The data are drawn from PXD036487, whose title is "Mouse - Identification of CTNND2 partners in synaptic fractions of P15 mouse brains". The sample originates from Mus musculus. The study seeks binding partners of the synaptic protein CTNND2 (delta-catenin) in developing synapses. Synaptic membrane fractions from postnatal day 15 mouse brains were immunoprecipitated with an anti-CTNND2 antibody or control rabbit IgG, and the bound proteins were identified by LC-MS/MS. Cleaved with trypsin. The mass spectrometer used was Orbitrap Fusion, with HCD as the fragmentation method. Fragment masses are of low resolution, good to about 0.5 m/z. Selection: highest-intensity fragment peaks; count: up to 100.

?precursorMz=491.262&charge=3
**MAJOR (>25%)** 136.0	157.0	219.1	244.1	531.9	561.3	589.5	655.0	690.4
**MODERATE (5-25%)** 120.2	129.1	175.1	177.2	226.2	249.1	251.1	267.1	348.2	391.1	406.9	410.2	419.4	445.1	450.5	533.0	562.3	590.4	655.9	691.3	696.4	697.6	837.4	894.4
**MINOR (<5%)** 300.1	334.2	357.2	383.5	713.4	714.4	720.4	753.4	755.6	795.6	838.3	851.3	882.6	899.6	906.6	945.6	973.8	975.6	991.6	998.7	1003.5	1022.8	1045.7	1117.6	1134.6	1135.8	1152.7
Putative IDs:
1. YMDYSVGVLLRR (0.99)
Modified residues: none | Elemental formula: C66H106N18O18S | Calculated mass: 1470.7653 Da | Bonds covered: 7 of 11 | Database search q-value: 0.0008 | Measured neutral mass: 1470.764 Da | Order not shown by the fragments: G7-R11
Explained peaks: {"imm(Y)": 136.0, "y1-H2O": 157.0, "y1": 175.1, "a2": 267.1, "y6²⁺": 357.2, "y7²⁺": 406.9, "b3": 410.2, "y8²⁺": 450.5, "y9²⁺": 531.9, "y10²⁺": 589.5, "y11²⁺": 655.0, "y6-NH3": 696.4, "y6": 713.4, "y7-NH3": 795.6, "y8-NH3": 882.6, "y8": 899.6}